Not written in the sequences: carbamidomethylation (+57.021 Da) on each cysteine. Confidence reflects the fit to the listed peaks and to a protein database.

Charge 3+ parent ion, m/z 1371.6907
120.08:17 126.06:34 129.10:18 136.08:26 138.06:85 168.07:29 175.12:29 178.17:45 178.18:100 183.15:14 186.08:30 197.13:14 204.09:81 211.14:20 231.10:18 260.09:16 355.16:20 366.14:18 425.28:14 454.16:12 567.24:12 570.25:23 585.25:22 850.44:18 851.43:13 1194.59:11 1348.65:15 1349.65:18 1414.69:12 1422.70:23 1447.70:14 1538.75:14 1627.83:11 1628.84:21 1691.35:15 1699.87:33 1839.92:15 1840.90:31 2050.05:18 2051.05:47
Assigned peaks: {"y1 +R": 175.12, "y7": 851.43, "y10 +ITE": 1194.59, "y12 +GY": 1414.69, "y14 +LT": 1628.84, "y16 +PD": 1840.90, "y18 +PI": 2051.05, "y30++": 1699.87, "b3 +N[Deamidated]GS": 260.09, "y30-NH3++": 1691.35, "b4-H2O": 355.16, "b6-NH3": 585.25, "PILT internal": 425.28, "imm. Y": 136.08}
Proposed peptide: N[Deamidated]GSITQIPILTMPNDDITHPIPDLTGYITEGQ[Deamidated]IYVDR (leaning) or NGSITQIPILTMPN[Deamidated]DDITHPIPDLTGYITEGQ[Deamidated]IYVDR (doubtful)
Same sequence; the site is what is uncertain.
Neutral mass: 4112.050 Da

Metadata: The sample: organism: Mus musculus; material: brain; treatment: sialidase. The proteins underwent trypsin digestion. Note that the data were acquired on Orbitrap Fusion Lumos with HCD fragmentation.